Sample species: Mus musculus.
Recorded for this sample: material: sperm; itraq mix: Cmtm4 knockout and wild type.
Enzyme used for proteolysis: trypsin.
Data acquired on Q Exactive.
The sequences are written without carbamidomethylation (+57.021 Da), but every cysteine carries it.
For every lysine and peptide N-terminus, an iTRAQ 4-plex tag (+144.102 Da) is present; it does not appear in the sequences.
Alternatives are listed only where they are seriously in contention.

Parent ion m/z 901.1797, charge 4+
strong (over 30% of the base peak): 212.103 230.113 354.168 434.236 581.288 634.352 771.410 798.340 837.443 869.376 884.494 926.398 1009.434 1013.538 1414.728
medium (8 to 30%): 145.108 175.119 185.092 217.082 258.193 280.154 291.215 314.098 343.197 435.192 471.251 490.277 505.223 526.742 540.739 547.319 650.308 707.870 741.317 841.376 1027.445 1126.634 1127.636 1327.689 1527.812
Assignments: 145.108 = intact tag, 175.119 = y1, 212.103 = int(TQ-H2O), 217.082 = int(DT), 230.113 = int(TQ), 258.193 = b1, 343.197 = int(TQL), 434.236 = y4, 547.319 = y5, 581.288 = b3, 634.352 = y6, 707.870 = y13^2+, 741.317 = b4, 771.410 = y7, 798.340 = b5, 841.376 = a6, 869.376 = b6, 884.494 = y8, 926.398 = b7, 1009.434 = b8-H2O, 1013.538 = y9, 1027.445 = b8, 1327.689 = y12, 1414.728 = y13, 1527.812 = y14
Best candidate: IYCCGAGTAADTDMTTQLISSNLELHSLTTGR [secure]
PTMs: only the fixed ones
Molecular formula: C146[13C]3H245N42[15N]O54S3
Monoisotopic mass: 3600.6980 Da
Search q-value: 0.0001
From protein: Proteasome subunit beta type-7 (Psmb7, P70195)
Protein positions: 84-115
Neutral mass: 3600.690 Da
Termini: one end was not made by the enzyme
Stretches of unproven order: Y2-C3, A9-L18, S21-L23, T29-G31